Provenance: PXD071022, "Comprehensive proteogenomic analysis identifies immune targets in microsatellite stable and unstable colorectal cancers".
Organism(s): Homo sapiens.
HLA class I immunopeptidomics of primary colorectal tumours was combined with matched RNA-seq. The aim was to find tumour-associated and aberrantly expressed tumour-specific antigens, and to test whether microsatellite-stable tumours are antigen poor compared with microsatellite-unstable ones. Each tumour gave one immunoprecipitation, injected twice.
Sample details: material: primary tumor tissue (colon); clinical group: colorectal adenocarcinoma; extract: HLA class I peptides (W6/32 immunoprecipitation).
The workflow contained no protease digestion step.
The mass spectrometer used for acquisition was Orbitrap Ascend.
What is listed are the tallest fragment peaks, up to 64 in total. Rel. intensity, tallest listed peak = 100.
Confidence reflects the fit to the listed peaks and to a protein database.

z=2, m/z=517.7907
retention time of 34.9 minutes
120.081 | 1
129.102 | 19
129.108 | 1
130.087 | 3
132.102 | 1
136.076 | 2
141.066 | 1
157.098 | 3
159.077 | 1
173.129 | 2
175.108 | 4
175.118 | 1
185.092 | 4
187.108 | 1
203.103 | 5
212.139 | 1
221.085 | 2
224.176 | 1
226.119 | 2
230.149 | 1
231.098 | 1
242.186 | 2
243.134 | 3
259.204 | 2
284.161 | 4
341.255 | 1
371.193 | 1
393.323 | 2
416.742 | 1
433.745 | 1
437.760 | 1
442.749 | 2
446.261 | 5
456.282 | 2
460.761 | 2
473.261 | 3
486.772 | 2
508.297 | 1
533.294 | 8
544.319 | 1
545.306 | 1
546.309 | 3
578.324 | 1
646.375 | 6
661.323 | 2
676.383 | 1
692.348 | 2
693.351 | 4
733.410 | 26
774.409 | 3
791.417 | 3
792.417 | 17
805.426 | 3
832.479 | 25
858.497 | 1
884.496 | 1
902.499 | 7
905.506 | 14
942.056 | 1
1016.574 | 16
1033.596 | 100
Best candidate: TTVSISPTTK
Est. probability: 99%
Monoisotopic mass: 1033.5655 Da
Matched intensity: 34%
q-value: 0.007
Protein's organism: Homo sapiens
Observed mass: 1033.567 Da
Stretches of unproven order: P7-K10
What each peak is: y7 = 733.410, y8 = 832.479, y1-H2O = 129.102, y5 = 533.294, y6 = 646.375, y4 = 446.261, b2 = 203.103, a2 = 175.108, b3-H2O = 284.161, b2-H2O = 185.092, y1-NH3 = 130.087, b4-H2O = 371.193, y8²⁺ = 416.742, y2-H2O = 230.149
Looks chimeric with: KLVDKSTEL (2+), giving y1 = 132.102, b2 = 242.186, b3 = 341.255, b4 = 456.282, y6 = 692.348, y7 = 791.417